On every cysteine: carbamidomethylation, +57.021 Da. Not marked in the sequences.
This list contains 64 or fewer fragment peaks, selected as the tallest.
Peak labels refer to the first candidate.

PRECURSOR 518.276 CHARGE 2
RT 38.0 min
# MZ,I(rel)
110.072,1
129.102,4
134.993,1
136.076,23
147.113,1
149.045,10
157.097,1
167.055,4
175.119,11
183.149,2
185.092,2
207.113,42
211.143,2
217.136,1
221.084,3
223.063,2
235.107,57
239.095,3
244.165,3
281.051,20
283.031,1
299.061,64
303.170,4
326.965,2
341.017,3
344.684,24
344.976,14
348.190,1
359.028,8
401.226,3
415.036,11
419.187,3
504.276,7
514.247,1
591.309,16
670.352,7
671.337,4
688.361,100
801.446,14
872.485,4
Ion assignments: 136.076 -> imm. Y; 157.097 -> int(PS-CO); 175.119 -> y1; 183.149 -> int(LP-CO); 185.092 -> int(PS); 207.113 -> a2; 211.143 -> int(LP); 235.107 -> b2; 344.684 -> y6^2+; 348.190 -> b3; 401.226 -> y7^2+; 504.276 -> y4; 514.247 -> int(PSSLE); 591.309 -> y5; 670.352 -> y6-H2O; 671.337 -> y6-NH3; 688.361 -> y6; 801.446 -> y7; 872.485 -> y8
Best candidate: YALPSSLER
Est. probability: 0.99
Elemental formula: C46H74N12O15
Calculated monoisotopic mass: 1034.5397 Da
Explained intensity: 66%
Bond coverage: 6 of 8
Protein's organism: Homo sapiens

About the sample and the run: Organism of origin: Homo sapiens. Acquired with HCD fragmentation.